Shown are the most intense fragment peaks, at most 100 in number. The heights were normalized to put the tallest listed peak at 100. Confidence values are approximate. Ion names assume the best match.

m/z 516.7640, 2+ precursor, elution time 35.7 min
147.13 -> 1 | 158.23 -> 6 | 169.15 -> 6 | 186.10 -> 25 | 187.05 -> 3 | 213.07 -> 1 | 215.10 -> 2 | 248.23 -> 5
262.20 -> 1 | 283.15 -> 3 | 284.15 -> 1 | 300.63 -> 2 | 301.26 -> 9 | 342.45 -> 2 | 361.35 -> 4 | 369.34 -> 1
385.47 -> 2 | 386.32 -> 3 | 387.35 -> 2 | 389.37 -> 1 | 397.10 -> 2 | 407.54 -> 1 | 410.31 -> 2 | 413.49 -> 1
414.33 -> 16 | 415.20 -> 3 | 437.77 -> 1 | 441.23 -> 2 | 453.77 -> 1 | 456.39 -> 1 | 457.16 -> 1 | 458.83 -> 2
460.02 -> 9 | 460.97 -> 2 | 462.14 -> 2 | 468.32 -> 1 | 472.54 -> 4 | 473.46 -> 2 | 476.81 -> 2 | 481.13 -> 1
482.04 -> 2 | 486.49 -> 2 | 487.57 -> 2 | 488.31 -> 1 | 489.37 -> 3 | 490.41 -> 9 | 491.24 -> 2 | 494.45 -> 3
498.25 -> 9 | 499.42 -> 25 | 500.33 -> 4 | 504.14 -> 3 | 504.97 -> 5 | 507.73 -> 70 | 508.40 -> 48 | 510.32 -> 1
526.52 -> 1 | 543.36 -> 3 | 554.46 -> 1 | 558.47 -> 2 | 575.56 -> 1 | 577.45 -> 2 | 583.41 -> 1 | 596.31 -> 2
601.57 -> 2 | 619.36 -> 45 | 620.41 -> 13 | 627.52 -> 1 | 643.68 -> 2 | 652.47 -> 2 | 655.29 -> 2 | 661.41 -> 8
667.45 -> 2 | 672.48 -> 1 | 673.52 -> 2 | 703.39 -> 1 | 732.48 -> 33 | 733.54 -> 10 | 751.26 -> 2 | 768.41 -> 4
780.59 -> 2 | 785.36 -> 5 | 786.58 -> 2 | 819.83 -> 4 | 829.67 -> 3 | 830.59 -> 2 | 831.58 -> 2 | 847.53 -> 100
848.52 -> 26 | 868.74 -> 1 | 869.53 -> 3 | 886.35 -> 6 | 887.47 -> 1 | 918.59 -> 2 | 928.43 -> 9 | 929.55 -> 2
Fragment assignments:
- y2 +TK, 248.23
- y3 +I, 361.35
- y4 +E, 490.41
- y5 +E, 619.36
- y6 +I, 732.48
- y7 +D, 847.53
- y8++ +A, 460.02
- b2 +NA, 186.10
- b3 +D, 301.26
- b4 +I, 414.33
- b5 +E, 543.36
- b7 +EI, 785.36
- b8 +T, 886.35
- b2-NH3, 169.15
- b3-H2O, 283.15
- b4-NH3, 397.10
- b6-NH3, 655.29
- b7-NH3, 768.41
- b8-NH3, 869.53
- a2, 158.23
- a4, 386.32
- p-H2O++, 507.73
- b4 isotope, 415.20
- y4 isotope, 491.24
- y5 isotope, 620.41
- y6 isotope, 733.54
- y7 isotope, 848.52
- b8 isotope, 887.47
Leading candidate: NADIEEITK - 0.99
Modified residues: none; Chemical formula: C43H73N11O18; Error: -0.1 ppm; Share of listed intensity explained: 66%; Backbone bonds with an ion: 8 of 8; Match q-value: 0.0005; Taxon: Butyrivibrio fibrisolvens; Neutral mass: 1031.513 Da; Residues the ladder does not order: none

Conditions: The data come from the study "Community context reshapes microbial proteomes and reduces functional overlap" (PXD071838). Cleaved with trypsin. Fragmentation mode: CID. Fragment tolerance: 0.5 m/z.